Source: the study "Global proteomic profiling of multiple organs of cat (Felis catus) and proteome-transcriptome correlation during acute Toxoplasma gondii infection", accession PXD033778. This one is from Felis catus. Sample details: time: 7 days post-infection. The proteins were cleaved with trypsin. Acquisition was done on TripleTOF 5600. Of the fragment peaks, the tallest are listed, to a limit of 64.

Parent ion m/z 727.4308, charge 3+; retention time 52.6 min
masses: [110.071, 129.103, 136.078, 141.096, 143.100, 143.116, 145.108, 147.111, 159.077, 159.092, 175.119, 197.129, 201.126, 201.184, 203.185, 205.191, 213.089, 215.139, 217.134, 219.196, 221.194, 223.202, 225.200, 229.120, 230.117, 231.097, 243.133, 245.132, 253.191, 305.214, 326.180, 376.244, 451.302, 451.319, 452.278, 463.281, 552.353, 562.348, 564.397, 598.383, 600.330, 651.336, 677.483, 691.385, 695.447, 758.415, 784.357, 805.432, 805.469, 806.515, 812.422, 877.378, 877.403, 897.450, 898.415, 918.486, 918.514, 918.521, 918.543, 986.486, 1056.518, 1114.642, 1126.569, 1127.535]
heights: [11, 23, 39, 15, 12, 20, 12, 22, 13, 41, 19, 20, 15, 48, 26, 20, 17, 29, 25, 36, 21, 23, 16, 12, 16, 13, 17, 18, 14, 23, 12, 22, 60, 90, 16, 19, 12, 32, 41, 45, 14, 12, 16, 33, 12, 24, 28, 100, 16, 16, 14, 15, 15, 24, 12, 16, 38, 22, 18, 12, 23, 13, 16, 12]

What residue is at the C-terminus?
It is lysine (K).

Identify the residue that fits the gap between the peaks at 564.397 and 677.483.
The match is leucine or isoleucine (L/I): gap 113.086, residue mass 113.084.

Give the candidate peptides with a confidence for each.
(itraq8)-ASVENLLTEIEILK(itraq8), 0.99

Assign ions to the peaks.
805.432 is b5 | 451.319 is y1 | 451.302 is y5-H2O²⁺ | 564.397 is y2 | 691.385 is b4 | 562.348 is b3 | 305.214 is tag ion | 918.521 is b6 | 376.244 is b1 | 463.281 is b2 | 806.515 is y4 | 677.483 is y3 | 1114.642 is b8-H2O

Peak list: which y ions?
y1, y2, y3 and y4.

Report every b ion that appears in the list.
b1, b2, b3, b4, b5 and b6.